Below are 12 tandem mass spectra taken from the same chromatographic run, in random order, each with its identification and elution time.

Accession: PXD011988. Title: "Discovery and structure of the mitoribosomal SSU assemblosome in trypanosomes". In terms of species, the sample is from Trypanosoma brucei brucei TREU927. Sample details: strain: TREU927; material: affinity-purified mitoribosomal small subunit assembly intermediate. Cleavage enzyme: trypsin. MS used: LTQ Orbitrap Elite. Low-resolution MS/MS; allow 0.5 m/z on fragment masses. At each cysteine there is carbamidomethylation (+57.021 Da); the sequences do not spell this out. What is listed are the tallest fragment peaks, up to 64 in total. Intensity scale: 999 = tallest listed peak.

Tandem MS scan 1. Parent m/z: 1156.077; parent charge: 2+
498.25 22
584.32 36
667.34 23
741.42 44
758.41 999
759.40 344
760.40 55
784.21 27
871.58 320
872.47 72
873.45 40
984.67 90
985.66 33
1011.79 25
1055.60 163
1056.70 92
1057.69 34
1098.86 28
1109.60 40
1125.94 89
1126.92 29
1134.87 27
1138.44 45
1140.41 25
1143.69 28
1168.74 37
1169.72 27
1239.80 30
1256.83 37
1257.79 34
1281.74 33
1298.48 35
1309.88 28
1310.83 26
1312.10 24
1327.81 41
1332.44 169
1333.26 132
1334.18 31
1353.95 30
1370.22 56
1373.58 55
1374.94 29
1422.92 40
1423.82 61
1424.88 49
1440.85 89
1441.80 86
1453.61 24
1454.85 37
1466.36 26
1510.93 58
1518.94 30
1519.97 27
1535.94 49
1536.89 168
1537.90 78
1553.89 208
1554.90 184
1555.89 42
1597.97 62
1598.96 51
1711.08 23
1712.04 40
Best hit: SNEGNVLSGGDILALIPYYCR (confidence 99%)
Assignments:
ion	m/z
y5	758.41
y5 13C	759.40
y6	871.58
b16	1553.89
b16 13C	1554.90
b16-NH3	1536.89
y8	1055.60
y8 13C	1056.70
y7	984.67
b15	1440.85
b15 13C	1441.80
b16-NH3 13C	1537.90
y6 13C	872.47
y14	1597.97
b15-NH3	1423.82
y13	1510.93
y14 13C	1598.96
b16-H2O	1535.94
b15-NH3 13C	1424.88
y5-NH3	741.42
b14	1327.81
b15-H2O	1422.92
y9	1168.74
b13	1256.83
b6-NH3	584.32
b13 13C	1257.79
y7 13C	985.66
y10	1281.74
b13-NH3	1239.80
b14-H2O	1309.88
b12	1143.69
y9 13C	1169.72
y15	1711.08
y3	498.25
RT (min): 80.3

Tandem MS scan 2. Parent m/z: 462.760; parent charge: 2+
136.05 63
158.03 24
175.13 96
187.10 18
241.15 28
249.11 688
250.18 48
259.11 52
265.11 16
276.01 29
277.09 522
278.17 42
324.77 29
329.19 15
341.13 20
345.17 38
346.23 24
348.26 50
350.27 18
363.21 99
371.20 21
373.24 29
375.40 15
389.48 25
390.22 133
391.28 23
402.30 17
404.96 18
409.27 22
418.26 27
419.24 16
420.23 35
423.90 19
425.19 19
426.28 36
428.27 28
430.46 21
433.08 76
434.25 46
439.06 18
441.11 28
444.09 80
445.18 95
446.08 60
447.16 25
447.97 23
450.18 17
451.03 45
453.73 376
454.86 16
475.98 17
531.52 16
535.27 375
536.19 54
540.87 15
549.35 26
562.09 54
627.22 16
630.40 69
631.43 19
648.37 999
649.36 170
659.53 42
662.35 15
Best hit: YIIATSTR (confidence 99%)
Assignments:
ion	m/z
y6	648.37
a2	249.11
b2	277.09
prec-H2O++	453.73
y5	535.27
b6	649.36
b3	390.22
y3	363.21
y1	175.13
y6-H2O	630.40
y5 13C	536.19
y3-H2O	345.17
b3 13C	391.28
RT (min): 13.4

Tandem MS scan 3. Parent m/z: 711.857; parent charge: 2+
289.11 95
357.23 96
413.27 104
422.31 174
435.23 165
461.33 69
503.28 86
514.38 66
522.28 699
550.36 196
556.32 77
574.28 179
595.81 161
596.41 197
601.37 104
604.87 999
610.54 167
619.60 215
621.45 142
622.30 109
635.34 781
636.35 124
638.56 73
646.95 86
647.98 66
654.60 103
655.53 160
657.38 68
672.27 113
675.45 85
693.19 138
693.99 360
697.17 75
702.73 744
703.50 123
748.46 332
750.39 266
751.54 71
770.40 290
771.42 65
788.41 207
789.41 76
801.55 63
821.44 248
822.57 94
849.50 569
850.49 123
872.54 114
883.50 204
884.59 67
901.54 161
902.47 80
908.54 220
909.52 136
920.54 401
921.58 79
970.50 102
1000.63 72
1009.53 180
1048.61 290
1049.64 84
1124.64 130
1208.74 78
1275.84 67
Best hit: LTCQATILSMER (confidence 99%)
Assignments:
ion	m/z
y10++	604.87
y5	635.34
prec-H2O++	702.73
y4	522.28
y7	849.50
y8	920.54
y6	748.46
b7-H2O	770.40
y9	1048.61
b7	788.41
b8-H2O	883.50
b5	574.28
y3	435.23
b8	901.54
y11++	655.53
y5 13C	636.35
y7 13C	850.49
b9-H2O	970.50
b3-H2O	357.23
b4	503.28
b6	675.45
y9 13C	1049.64
y8 13C	921.58
y10	1208.74
b5-H2O	556.32
b7 13C	789.41
b6-H2O	657.38
RT (min): 33.2

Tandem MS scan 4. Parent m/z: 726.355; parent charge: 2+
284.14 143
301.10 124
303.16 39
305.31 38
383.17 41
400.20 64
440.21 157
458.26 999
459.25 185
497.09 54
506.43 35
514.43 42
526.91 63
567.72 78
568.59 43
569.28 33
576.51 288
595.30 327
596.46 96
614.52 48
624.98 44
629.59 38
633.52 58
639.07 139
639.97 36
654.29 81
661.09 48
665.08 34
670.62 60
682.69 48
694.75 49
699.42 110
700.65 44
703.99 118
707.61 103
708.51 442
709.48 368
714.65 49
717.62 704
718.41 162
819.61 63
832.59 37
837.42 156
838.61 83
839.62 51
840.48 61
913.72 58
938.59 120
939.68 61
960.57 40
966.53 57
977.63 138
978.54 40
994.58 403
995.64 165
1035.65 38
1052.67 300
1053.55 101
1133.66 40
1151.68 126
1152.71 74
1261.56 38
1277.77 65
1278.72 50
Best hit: WNVNTELHPADR (confidence 99%)
Assignments:
ion	m/z
y4	458.26
prec-H2O++	717.62
y6	708.51
b8	994.58
y5	595.30
y9	1052.67
y10++	576.51
y4 13C	459.25
b8 13C	995.64
y4-H2O	440.21
y7	837.42
b2-NH3	284.14
b8-NH3	977.63
y10	1151.68
b2	301.10
y8	938.59
y9 13C	1053.55
y5 13C	596.46
y7 13C	838.61
y10 13C	1152.71
b11	1277.77
b3	400.20
y7-H2O	819.61
y9++	526.91
b7-NH3	840.48
y8 13C	939.68
y11++	633.52
a8	966.53
b11 13C	1278.72
b4	514.43
b3-NH3	383.17
b8-NH3 13C	978.54
y10-H2O	1133.66
y9-NH3	1035.65
RT (min): 22.3

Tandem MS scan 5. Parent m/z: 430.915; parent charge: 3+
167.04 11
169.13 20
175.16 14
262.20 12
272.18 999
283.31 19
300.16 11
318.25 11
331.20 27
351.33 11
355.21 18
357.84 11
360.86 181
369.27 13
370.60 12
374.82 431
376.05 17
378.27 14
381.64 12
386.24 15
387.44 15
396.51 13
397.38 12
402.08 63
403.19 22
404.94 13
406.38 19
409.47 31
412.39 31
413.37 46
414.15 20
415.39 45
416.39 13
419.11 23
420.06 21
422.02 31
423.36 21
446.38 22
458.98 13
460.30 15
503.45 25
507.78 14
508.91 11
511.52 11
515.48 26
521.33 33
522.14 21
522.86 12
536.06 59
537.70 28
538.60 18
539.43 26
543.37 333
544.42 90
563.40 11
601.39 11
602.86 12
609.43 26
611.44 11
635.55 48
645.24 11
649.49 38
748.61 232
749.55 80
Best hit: IHPPFGVPALSR (confidence 95%)
Assignments:
ion	m/z
y5++	272.18
b7++	374.82
y5	543.37
b7	748.61
y5 13C	544.42
b7 13C	749.55
b6	649.49
b10++	515.48
y4	446.38
b8++	423.36
RT (min): 35.1

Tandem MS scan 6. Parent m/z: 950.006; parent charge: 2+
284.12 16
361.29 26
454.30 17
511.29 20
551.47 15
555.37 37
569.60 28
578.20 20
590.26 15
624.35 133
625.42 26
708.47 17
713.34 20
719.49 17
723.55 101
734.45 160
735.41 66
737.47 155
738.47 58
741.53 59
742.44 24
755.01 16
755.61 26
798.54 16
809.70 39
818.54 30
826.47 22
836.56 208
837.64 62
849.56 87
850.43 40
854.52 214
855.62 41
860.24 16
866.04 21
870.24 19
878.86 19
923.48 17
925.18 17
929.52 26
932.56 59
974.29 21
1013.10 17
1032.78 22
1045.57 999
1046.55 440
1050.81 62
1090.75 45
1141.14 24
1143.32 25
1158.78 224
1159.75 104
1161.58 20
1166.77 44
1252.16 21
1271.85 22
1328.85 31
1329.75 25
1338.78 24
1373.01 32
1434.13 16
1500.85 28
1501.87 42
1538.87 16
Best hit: VSVLGDGLLPVDPFEWR (confidence 99%)
Assignments:
ion	m/z
y8	1045.57
y8 13C	1046.55
y9	1158.78
b9	854.52
b9-H2O	836.56
y5	734.45
y9 13C	1159.75
b8-H2O	723.55
y6	849.56
y5 13C	735.41
b9-H2O 13C	837.64
b11	1050.81
b8	741.53
b9 13C	855.62
y6 13C	850.43
y11	1328.85
y13	1500.85
y2	361.29
y11 13C	1329.75
b8 13C	742.44
b11-H2O	1032.78
y10	1271.85
b15	1538.87
RT (min): 85.7

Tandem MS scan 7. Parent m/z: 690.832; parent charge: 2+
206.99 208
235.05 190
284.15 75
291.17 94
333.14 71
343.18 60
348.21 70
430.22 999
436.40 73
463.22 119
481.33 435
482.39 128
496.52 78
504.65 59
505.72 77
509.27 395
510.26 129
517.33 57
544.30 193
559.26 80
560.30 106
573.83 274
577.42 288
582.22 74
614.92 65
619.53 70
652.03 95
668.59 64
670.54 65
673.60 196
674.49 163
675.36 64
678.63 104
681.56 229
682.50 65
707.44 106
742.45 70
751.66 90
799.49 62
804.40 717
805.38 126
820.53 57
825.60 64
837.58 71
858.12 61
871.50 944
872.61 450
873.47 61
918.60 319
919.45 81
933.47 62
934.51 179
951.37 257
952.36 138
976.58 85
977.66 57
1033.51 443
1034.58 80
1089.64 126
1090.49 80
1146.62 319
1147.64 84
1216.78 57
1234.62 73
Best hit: SFIDNPYNPWK (confidence 99%)
Assignments:
ion	m/z
y3	430.22
y6	804.40
y8	1033.51
y7	918.60
y9	1146.62
b5	577.42
y9++	573.83
b8	951.37
a2	206.99
y4	544.30
b2	235.05
b8-NH3	934.51
b8 13C	952.36
y6 13C	805.38
b4	463.22
b5-NH3	560.30
y5	707.44
y9 13C	1147.64
y7 13C	919.45
b5-H2O	559.26
y8 13C	1034.58
b10	1234.62
y2	333.14
b7	837.58
b3	348.21
b8-H2O	933.47
y8++	517.33
b7-NH3	820.53
RT (min): 52.4

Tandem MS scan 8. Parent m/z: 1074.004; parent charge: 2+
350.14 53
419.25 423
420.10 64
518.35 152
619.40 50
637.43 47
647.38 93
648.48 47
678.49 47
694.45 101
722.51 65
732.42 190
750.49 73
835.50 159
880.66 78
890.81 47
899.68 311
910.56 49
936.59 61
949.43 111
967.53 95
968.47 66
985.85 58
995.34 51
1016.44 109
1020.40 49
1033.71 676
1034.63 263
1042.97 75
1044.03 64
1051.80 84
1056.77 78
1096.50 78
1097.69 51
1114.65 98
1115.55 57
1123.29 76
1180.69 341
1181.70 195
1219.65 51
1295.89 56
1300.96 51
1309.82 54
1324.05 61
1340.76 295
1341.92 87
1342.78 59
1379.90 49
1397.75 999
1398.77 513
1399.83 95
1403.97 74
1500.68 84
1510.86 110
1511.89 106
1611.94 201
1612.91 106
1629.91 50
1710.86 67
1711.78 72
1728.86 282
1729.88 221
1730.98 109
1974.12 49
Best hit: YWWTLGCFPTGMEVPFR (confidence 90%)
Assignments:
ion	m/z
y12	1397.75
y9	1033.71
y12 13C	1398.77
y3	419.25
y10	1180.69
y15++	899.68
y11	1340.76
b14	1728.86
y9 13C	1034.63
b14 13C	1729.88
y14	1611.94
y10 13C	1181.70
b5-H2O	732.42
y7	835.50
b3-H2O or y4	518.35
b7-H2O	949.43
y13	1510.86
y13 13C	1511.89
y14 13C	1612.91
b8	1114.65
b7	967.53
y5	647.38
y11 13C	1341.92
b12	1500.68
b8-H2O	1096.50
b5	750.49
b14-H2O 13C	1711.78
b14-H2O	1710.86
b7 13C	968.47
a5	722.51
y3 13C	420.10
y8	936.59
b8 13C	1115.55
b2	350.14
b8-H2O 13C	1097.69
b4-H2O	619.40
b13	1629.91
b4	637.43
y5 13C	648.48
RT (min): 86.7

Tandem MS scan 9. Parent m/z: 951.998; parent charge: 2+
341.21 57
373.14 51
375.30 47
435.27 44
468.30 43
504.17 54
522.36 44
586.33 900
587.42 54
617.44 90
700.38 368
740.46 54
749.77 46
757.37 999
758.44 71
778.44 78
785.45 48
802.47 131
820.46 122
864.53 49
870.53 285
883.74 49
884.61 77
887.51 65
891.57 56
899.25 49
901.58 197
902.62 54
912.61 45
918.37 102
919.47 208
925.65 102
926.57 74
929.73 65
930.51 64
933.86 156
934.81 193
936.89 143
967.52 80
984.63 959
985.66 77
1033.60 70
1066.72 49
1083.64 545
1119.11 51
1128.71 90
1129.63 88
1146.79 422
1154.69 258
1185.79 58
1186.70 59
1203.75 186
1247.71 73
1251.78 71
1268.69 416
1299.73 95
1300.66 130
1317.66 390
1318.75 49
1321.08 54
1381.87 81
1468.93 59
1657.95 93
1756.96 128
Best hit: SFISSINAVNLGNPNEVK (confidence 99%)
Assignments:
ion	m/z
y7	757.37
y9	984.63
y5	586.33
y10	1083.64
b11	1146.79
y12	1268.69
b13	1317.66
y6	700.38
y8	870.53
y11	1154.69
b9	919.47
b9-H2O	901.58
b12	1203.75
b8-H2O	802.47
b13-NH3	1300.66
b17	1756.96
b8	820.46
b13-H2O	1299.73
b16	1657.95
b11-H2O	1128.71
b6-H2O	617.44
y13	1381.87
y9-NH3	967.52
y15++	778.44
y9 13C	985.66
y7 13C	758.44
y12-NH3	1251.78
b10	1033.60
y14	1468.93
b12-NH3	1186.70
b12-H2O	1185.79
a9	891.57
y5 13C	587.42
y7-NH3	740.46
b5-H2O	504.17
y10-NH3	1066.72
b13 13C	1318.75
y3	375.30
b5	522.36
b4	435.27
RT (min): 51.8

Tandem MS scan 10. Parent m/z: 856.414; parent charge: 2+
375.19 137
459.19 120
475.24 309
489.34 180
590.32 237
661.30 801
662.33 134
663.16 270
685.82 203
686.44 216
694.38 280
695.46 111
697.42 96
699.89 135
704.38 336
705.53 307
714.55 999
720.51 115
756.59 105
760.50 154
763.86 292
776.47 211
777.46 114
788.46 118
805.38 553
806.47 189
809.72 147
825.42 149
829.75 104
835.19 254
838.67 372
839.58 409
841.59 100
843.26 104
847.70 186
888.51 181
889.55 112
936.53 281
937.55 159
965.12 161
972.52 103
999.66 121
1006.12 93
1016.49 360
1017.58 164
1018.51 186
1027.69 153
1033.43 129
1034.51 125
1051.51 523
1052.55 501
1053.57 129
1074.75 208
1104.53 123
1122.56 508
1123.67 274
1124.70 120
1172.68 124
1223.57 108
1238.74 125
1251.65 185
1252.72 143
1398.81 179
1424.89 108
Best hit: LSIFEADMTNTNSLR (confidence 90%)
Assignments:
ion	m/z
b6	661.30
y7	805.38
y9	1051.51
y10	1122.56
y6	704.38
y8	936.53
y10 13C	1123.67
y5 or b5	590.32
b7	776.47
y7 13C	806.47
prec-H2O++	847.70
y11	1251.65
y4	489.34
y8 13C	937.55
y11 13C	1252.72
y3	375.19
y12++	699.89
b6 13C	662.33
b10-H2O or y10-H2O	1104.53
b7 13C	777.46
b11	1223.57
y13++	756.59
RT (min): 49.9

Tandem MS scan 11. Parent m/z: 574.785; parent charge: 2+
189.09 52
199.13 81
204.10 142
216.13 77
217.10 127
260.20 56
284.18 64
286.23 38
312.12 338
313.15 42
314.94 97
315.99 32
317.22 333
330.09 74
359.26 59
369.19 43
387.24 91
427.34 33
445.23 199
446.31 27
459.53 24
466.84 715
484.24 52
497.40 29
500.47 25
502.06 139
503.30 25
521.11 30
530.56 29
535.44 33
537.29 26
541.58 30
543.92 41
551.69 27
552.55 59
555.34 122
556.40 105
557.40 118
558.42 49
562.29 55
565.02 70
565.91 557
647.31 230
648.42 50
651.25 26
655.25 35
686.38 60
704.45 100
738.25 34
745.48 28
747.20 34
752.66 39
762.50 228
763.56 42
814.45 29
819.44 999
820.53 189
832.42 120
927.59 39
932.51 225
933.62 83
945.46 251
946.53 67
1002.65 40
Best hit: DTLGDAMQLGK (confidence 99%)
Assignments:
ion	m/z
y8	819.44
y9++	466.84
prec-H2O++	565.91
b3-H2O	312.12
y3	317.22
b9	945.46
y6	647.31
y7	762.50
y9	932.51
y4	445.23
y8 13C	820.53
y2	204.10
b5	502.06
b2	217.10
b6-H2O	555.34
b8	832.42
b7	704.45
b4	387.24
y9 13C	933.62
b2-H2O	199.13
b3	330.09
b9 13C	946.53
b7-H2O	686.38
a4	359.26
b5-H2O	484.24
a2	189.09
y6 13C	648.42
b4-H2O	369.19
y7 13C	763.56
b10	1002.65
b9-H2O	927.59
y4-H2O	427.34
b8-H2O	814.45
y4 13C	446.31
RT (min): 35.4

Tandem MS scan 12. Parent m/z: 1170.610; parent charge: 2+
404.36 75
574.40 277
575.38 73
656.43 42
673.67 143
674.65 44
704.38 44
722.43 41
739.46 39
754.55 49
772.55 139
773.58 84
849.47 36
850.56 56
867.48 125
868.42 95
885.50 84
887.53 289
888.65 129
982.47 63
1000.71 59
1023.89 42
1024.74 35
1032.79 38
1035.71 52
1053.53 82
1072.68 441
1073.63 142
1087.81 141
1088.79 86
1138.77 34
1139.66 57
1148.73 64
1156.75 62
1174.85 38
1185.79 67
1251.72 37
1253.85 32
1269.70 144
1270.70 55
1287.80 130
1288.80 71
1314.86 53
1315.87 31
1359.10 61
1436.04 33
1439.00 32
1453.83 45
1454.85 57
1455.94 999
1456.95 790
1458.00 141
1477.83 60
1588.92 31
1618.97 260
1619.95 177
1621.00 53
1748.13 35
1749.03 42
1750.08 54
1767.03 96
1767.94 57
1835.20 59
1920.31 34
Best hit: YLTQSEYPALSSIDVVGLQTR (confidence 99%)
Assignments:
ion	m/z
y14	1455.94
y14 13C	1456.95
y8	887.53
y5	574.40
y15	1618.97
y15 13C	1619.95
y6	673.67
y10	1087.81
y7	772.55
y12	1287.80
y8 13C	888.65
b7-H2O	867.48
b16	1767.03
y10 13C	1088.79
y7 13C	773.58
b7	885.50
b9	1053.53
y3	404.36
y12 13C	1288.80
b10-H2O	1148.73
b8	982.47
y11-H2O	1156.75
y9	1000.71
b16 13C	1767.94
b16-NH3	1750.08
b9-H2O	1035.71
y7-H2O	754.55
b13	1453.83
y6 13C	674.65
b6-H2O	704.38
y6-NH3	656.43
b16-H2O	1749.03
b6	722.43
y19++	1032.79
y11	1174.85
y16	1748.13
y14-NH3	1439.00
RT (min): 63.6